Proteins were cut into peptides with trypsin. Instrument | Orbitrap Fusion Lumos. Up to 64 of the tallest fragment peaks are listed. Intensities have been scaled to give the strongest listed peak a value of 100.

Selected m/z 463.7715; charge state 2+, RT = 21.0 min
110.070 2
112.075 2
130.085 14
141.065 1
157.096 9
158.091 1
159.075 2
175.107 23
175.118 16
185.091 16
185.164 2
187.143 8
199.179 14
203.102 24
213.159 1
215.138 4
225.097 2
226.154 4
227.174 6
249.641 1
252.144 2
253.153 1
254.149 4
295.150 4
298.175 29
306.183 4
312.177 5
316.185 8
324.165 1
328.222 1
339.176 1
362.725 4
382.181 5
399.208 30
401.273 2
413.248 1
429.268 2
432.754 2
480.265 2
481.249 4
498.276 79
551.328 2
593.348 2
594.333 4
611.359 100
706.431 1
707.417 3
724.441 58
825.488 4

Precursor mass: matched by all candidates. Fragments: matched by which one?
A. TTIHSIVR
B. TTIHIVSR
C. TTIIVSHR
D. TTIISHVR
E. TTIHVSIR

(C)
Matched b and y ions by option: 9 for A, 9 for B, 14 for C, 12 for D and 9 for E.

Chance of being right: 99%
Explained peaks: 110.070 imm. H, 158.091 y1-17, 175.107 a2, 175.118 y1, 185.091 b2-18, 185.164 int IV-28, 187.143 int TI-28, 199.179 int II-28, 203.102 b2, 213.159 int IV, 215.138 int TI, 225.097 int SH, 227.174 int II, 249.641 y4^2, 295.150 y2-17, 298.175 b3-18, 306.183 y5^2, 312.177 y2, 316.185 b3, 324.165 int VSH, 328.222 int TII, 362.725 y6^2, 382.181 y3-17, 399.208 y3, 401.273 a4, 413.248 y7^2, 429.268 b4, 480.265 y4-18, 481.249 y4-17, 498.276 y4, 593.348 y5-18, 594.333 y5-17, 611.359 y5, 706.431 y6-18, 707.417 y6-17, 724.441 y6, 825.488 y7